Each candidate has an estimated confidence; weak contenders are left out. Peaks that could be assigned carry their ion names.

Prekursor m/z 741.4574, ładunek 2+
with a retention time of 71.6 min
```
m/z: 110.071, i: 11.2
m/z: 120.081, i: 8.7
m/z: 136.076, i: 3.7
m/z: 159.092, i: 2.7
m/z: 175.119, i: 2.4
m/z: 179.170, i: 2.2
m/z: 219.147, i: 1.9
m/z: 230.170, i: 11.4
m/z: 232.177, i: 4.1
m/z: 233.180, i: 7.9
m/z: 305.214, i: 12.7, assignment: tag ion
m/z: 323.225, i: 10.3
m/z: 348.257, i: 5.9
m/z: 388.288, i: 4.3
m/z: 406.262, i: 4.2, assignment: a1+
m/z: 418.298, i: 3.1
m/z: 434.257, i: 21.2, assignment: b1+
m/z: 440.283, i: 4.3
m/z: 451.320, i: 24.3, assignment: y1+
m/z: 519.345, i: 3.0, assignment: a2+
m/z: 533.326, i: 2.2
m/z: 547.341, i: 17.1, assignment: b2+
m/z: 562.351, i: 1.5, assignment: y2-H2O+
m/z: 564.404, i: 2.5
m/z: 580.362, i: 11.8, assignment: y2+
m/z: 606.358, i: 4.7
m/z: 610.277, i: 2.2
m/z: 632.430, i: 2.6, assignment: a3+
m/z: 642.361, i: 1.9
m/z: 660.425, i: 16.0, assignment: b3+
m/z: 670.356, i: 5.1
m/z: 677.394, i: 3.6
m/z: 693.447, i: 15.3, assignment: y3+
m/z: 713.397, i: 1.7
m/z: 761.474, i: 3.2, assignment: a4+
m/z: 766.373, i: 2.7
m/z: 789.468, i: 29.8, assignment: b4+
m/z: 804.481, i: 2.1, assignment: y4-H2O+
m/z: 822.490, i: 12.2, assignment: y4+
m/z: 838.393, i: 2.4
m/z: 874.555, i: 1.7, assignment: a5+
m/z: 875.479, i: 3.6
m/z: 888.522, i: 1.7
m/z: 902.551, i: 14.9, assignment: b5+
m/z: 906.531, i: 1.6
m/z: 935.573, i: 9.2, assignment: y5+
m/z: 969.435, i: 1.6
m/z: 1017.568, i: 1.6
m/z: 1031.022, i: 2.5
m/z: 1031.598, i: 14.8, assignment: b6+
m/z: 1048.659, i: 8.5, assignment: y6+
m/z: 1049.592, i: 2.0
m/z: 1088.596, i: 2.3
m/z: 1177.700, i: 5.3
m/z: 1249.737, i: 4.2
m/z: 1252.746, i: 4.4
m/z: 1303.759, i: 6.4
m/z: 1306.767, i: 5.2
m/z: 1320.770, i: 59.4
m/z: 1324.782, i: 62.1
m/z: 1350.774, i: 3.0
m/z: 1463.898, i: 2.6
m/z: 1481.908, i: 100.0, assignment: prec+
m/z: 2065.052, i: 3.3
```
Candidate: (tmtpro)-ELLELEK(tmtpro) (prob. 0.99)
PTMs: a TMTpro tag on the N-terminus and a TMTpro tag on K7 | Chemical formula: C55[13C]14H118N10[15N]4O20 | Bond coverage: 6 of 6 | Measured neutral mass: 1480.900 Da

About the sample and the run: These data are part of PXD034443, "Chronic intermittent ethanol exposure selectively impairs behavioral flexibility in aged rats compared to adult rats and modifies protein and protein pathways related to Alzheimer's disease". The origin of the sample is Rattus norvegicus. Sample conditions: material: hippocampus; time: aged (70 weeks old at start); tmt mix: ethanol gavage and water gavage rats; fraction: 24. The enzyme used for digestion was trypsin. The mass spectrometer used for acquisition was Q Exactive HF.